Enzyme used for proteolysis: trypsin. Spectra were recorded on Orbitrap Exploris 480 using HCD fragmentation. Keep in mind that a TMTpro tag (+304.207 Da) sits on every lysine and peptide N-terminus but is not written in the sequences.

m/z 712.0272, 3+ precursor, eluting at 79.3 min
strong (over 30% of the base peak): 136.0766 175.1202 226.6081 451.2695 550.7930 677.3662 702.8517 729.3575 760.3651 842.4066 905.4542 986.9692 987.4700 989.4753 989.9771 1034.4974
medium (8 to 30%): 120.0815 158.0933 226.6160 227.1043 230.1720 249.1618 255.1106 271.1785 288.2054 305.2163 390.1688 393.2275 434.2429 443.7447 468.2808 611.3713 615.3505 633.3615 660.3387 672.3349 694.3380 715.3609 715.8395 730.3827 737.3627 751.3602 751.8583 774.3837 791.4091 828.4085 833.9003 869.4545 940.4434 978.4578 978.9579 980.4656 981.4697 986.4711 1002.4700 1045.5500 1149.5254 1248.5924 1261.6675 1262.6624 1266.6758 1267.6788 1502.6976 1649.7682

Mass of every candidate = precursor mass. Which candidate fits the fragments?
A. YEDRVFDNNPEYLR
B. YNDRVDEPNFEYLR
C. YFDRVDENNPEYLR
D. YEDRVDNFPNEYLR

C, peptide YFDRVDENNPEYLR.

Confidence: near certain, 99%
Peak assignments: 120.0815 [F immonium] | 136.0766 [Y immonium] | 158.0933 [y1-NH3] | 175.1202 [y1] | 227.1043 [PE internal] | 271.1785 [y2-NH3] | 288.2054 [y2] | 305.2163 [intact tag] | 390.1688 [PEY internal] | 434.2429 [y3-NH3] | 443.7447 [b4^2] | 451.2695 [y3] | 468.2808 [b1] | 550.7930 [b6^2] | 615.3505 [b2] | 660.3387 [y5-NH3] | 672.3349 [b8^2] | 677.3662 [y5] | 694.3380 [y11-NH3^2] | 702.8517 [y11^2] | 729.3575 [b9^2] | 730.3827 [b3] | 751.3602 [y12-H2O^2] | 751.8583 [y12-NH3^2] | 760.3651 [y12^2] | 774.3837 [y6-NH3] | 791.4091 [y6] | 833.9003 [y13^2] | 842.4066 [b11^2] | 869.4545 [b4-NH3] | 905.4542 [y7] | 1034.4974 [y8] | 1149.5254 [y9] | 1248.5924 [y10] | 1502.6976 [y12-NH3] | 1649.7682 [y13-NH3]